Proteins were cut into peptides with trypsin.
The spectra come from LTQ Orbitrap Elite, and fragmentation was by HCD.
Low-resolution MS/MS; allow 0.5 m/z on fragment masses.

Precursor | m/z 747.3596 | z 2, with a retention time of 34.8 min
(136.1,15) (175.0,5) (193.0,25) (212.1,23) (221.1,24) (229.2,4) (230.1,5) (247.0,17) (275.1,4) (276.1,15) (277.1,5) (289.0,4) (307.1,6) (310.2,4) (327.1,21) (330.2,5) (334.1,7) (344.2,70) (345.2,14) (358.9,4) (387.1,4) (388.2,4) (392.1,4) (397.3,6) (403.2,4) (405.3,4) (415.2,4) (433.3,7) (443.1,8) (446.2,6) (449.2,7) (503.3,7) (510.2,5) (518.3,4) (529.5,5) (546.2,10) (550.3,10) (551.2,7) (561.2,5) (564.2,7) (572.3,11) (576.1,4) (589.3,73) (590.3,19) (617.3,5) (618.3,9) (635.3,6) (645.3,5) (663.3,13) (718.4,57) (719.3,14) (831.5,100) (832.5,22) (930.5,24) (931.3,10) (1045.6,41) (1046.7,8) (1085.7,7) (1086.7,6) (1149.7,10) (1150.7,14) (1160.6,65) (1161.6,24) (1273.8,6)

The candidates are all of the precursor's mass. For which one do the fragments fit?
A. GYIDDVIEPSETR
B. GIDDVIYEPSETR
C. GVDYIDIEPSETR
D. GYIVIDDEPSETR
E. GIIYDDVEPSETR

Answer: A

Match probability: 99%
Fragment annotation: y7 at 831.5, y5 at 589.3, y10 at 1160.6, y6 at 718.4, y9 at 1045.6, a2 at 193.0, y10 isotope at 1161.6, y8 at 930.5, b2 at 221.1, y7 isotope at 832.5, y5 isotope at 590.3, y2 at 276.1, immonium Y at 136.1, y6 isotope at 719.3, b6 at 663.3, b5-H2O at 546.2, y8 isotope at 931.3, y9 isotope at 1046.7, b3 at 334.1, b5 at 564.2, b4 at 449.2, a6 at 635.3, y11 at 1273.8, b6-H2O at 645.3, y1 at 175.0, y3 at 405.3